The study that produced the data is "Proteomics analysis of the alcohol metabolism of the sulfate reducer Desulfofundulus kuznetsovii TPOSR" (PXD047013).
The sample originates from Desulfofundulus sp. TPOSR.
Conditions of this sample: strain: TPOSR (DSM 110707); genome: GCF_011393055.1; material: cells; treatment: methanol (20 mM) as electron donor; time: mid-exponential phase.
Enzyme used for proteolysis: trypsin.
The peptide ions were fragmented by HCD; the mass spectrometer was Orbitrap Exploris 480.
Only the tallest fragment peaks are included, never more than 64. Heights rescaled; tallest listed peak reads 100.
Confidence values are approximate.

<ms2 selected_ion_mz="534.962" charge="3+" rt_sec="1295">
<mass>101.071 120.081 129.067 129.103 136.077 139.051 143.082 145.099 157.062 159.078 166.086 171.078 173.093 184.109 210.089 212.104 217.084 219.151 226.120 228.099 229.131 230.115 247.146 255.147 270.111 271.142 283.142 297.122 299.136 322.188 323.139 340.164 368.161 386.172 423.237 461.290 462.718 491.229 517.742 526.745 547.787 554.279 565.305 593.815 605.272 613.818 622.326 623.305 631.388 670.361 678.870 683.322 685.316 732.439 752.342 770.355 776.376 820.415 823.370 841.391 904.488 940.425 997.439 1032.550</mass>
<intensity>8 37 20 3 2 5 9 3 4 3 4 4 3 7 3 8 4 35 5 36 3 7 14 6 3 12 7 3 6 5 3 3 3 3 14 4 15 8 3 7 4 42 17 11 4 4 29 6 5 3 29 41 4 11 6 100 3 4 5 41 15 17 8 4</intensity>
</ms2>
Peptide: FVIGGPQGDTGLTGRK (prob. 99%)
Chemical formula: C70H115N21O22; Calculated mass: 1601.8526 Da; Explained intensity: 33%; Bonds covered: 9 of 15; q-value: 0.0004
Ions assigned: 101.071 imm. Q, 120.081 imm. F, 129.103 y1-H2O, 212.104 internal GGP, 219.151 a2, 247.146 b2, 283.142 internal GPQ, 340.164 internal GGPQ, 461.290 y4, 565.305 y11^2, 593.815 y12^2, 613.818 y13-NH3^2, 622.326 y13^2, 631.388 y6, 670.361 y14-NH3^2, 678.870 y14^2, 732.439 y7, 904.488 y9, 1032.550 y10